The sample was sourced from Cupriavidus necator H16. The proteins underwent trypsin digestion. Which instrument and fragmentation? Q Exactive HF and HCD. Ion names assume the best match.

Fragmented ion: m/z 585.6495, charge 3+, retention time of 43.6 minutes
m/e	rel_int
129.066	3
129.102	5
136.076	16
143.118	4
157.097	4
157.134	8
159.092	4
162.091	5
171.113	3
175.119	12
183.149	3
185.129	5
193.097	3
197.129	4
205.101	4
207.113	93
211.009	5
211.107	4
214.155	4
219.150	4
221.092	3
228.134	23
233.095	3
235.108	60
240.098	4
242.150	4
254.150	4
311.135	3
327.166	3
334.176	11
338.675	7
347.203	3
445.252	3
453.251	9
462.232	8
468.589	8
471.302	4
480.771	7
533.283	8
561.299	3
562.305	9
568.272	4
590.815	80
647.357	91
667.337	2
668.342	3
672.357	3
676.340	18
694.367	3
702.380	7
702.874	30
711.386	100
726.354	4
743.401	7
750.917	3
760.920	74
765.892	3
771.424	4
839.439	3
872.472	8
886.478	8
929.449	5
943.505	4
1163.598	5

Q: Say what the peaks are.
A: 175.119 [y1], 533.283 [y4], 445.252 [y7²⁺], 480.771 [y8²⁺], 562.305 [y9²⁺], 590.815 [y10²⁺], 647.357 [y11²⁺], 711.386 [y12²⁺], 760.920 [y13²⁺], 235.108 [b2], 334.176 [b3], 462.232 [b4], 672.357 [y5-NH3], 771.424 [y6-NH3], 872.472 [y7-NH3], 943.505 [y8-NH3], 1163.598 [y10-NH3], 702.380 [y12-H2O²⁺], 702.874 [y12-NH3²⁺], 207.113 [a2], 143.118 [internal LG-CO], 171.113 [internal LG], 193.097 [internal GY-CO], 214.155 [internal QL-CO], 221.092 [internal GY], 228.134 [internal VQ], 242.150 [internal QL], 136.076 [immonium Y]

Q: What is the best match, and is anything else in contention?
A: {"SFVQLGYATVRPNFR": "99%"}

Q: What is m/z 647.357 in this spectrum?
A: The ion y11²⁺ accounts for m/z 647.357: the last 11 residues (LGYATVRPNFR), charge 2+.

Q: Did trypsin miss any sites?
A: No site was missed.